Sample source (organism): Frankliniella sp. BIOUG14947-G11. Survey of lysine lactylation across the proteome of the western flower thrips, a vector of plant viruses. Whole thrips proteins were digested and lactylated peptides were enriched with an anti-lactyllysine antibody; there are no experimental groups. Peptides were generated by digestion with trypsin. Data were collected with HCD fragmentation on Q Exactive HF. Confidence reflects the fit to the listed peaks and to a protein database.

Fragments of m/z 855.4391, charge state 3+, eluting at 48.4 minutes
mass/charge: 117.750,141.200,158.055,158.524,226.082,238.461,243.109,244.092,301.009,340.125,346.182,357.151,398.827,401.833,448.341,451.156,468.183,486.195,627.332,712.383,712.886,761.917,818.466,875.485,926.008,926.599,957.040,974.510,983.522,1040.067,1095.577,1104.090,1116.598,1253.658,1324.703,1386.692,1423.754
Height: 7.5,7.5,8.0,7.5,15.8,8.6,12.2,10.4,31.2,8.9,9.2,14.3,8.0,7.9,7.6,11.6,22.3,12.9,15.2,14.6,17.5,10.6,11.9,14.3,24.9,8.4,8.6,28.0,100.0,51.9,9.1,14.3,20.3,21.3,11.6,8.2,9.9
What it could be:
1) ENNQIDTNLVVAHGANLK[Lactyl]AVESR: 0.60
Precursor neutral mass: 2563.295 Da
What each peak is: b2-H2O at 226.082, internal NQ at 243.109, b2 at 244.092, b3-H2O at 340.125, internal NNQ at 357.151, b4-H2O at 468.183, b4 at 486.195, y11^2 at 627.332, y13^2 at 712.383, y13^2 iso1 at 712.886, y14^2 at 761.917, y15^2 at 818.466, y16^2 at 875.485, y17^2 at 926.008, y18-H2O^2 at 974.510, y18^2 at 983.522, y19^2 at 1040.067, y20-NH3^2 at 1095.577, y20^2 at 1104.090, y10 at 1116.598, y11 at 1253.658, y12 at 1324.703, y13 at 1423.754